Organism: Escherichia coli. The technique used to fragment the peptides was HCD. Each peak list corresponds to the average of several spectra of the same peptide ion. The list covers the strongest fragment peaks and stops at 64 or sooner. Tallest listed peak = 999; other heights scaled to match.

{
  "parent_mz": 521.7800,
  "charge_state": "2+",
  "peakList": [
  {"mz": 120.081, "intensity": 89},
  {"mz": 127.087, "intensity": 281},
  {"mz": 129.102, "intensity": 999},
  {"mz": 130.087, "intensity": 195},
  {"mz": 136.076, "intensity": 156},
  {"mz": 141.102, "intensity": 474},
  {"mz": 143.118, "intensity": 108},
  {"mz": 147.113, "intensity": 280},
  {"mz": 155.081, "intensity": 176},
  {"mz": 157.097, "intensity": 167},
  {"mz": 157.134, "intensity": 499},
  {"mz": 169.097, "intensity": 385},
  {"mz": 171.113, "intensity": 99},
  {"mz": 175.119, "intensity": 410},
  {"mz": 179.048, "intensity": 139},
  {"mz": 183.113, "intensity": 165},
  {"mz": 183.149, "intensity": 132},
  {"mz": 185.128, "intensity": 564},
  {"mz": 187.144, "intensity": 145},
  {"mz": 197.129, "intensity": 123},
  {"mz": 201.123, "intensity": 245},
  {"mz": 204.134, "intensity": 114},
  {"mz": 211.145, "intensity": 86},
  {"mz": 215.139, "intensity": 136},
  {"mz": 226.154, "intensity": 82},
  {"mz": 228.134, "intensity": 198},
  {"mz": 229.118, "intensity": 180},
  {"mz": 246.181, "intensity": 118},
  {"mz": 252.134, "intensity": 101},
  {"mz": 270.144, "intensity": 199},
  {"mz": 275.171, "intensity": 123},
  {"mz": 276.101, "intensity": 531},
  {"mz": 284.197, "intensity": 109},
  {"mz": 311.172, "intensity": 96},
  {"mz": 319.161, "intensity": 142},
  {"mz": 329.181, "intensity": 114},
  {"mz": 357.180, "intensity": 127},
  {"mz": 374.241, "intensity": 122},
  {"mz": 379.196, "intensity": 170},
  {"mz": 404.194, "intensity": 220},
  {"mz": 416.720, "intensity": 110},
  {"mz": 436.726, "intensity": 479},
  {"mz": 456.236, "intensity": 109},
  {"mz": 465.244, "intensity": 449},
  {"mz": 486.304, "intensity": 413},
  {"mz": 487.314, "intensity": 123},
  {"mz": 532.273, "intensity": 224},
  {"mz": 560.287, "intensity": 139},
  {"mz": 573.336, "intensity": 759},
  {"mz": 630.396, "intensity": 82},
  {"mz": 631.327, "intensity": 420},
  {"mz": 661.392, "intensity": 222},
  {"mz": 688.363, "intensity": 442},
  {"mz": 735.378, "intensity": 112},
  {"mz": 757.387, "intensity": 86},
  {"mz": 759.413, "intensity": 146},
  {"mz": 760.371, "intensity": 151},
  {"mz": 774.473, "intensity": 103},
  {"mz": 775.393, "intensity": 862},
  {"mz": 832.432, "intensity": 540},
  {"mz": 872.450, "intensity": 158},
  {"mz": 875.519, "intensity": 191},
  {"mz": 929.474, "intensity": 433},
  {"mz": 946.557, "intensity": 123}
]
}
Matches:
1. IGPSDSPITR [high, 99%]
Modifications: none
Elemental formula: C44H75N13O16
Matched intensity: 30%
Species: Escherichia coli
Order not fixed by the main ion series: P7-T9
What each peak is:
a2: 143.118
b2: 171.113
y1: 175.119
y7-H2O++: 379.196
y8++: 436.726
y9-H2O++: 456.236
y4: 486.304
y4 isotope: 487.314
y5: 573.336
y6: 688.363
y7-H2O: 757.387
y7: 775.393
y8: 872.450
y9: 929.474